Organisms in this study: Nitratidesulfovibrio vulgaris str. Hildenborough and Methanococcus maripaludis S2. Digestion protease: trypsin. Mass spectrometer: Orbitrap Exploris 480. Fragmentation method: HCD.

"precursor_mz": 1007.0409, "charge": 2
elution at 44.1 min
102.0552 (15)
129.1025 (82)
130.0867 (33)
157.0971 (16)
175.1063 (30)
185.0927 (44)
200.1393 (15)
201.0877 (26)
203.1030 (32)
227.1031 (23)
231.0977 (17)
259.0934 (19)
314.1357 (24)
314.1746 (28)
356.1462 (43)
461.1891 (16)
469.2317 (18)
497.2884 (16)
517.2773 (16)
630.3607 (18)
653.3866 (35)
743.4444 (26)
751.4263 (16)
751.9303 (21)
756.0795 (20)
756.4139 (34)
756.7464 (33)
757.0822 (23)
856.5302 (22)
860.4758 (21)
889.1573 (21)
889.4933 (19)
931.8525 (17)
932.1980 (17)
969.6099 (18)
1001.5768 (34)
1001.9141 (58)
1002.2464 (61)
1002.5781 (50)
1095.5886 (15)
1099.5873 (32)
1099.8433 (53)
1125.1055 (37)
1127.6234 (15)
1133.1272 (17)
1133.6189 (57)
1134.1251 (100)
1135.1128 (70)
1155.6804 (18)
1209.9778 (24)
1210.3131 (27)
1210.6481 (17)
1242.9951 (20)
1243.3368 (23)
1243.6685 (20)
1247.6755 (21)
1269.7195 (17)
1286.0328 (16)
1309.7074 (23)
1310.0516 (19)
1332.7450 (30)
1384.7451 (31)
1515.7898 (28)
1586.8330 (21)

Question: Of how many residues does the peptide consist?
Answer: 18 residues.

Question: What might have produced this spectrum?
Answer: EAILAMDNGEIILLENVR, 0.98

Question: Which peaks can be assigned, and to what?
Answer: 102.0552 [a1+], 201.0877 [b2+], 314.1746 [b3+], 517.2773 [y4+], 630.3607 [y5+], 743.4444 [y6+], 856.5302 [y7+], 969.6099 [y8+], 1155.6804 [y10+], 1269.7195 [y11+], 1384.7451 [y12+], 1515.7898 [y13+], 1586.8330 [y14+]

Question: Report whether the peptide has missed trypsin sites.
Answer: No missed sites.

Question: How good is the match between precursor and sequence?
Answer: We calculate m/z 1007.0379, so the error is +3.0 ppm.